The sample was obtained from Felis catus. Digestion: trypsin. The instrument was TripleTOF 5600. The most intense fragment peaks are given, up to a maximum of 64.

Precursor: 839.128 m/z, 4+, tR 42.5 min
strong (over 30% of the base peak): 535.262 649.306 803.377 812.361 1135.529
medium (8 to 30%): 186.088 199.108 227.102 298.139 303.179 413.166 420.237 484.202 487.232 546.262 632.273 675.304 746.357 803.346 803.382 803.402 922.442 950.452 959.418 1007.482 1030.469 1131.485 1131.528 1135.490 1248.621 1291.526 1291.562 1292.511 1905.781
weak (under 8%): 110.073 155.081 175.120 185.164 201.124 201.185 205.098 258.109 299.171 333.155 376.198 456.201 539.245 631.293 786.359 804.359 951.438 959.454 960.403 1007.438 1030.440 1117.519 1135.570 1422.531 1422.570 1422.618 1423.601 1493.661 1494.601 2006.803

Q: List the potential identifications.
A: [iTRAQ8plex]-DDNPGFGQLVTPEADAMC[Carbamidomethyl]TAFHENEQR
Probability: 99%
Not ruled out: n/a

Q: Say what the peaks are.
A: 649.306 b3; 535.262 b2; 812.361 y6; 1135.529 b8; 413.166 internal PEAD; 227.102 internal PE; 546.262 y4; 959.418 y7; 675.304 y5; 199.108 internal TP; 303.179 y2; 420.237 b1; 1291.562 y10; 1905.781 y16; 1030.469 y8; 298.139 internal PEA; 950.452 b6; 1131.528 y9; 1007.482 b7; 186.088 internal GQ; 487.232 internal PGFGQ; 484.202 internal PEADA; 1248.621 b9; 746.357 b4; 632.273 b3-NH3; 803.382 b5; 175.120 y1; 1422.570 y11; 631.293 b3-H2O; 155.081 internal PG; 258.109 internal EQ; 205.098 internal GF; 201.124 internal VT; 786.359 b5-NH3; 1117.519 b8-H2O; 299.171 internal GQL; 2006.803 y17; 333.155 internal FGQ; 110.073 immonium H

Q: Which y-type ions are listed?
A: y1, y2, y4, y5, y6, y7, y8, y9, y10, y11, y16 and y17.

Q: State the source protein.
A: Albumin (ALB, P49064), residues 131 to 157.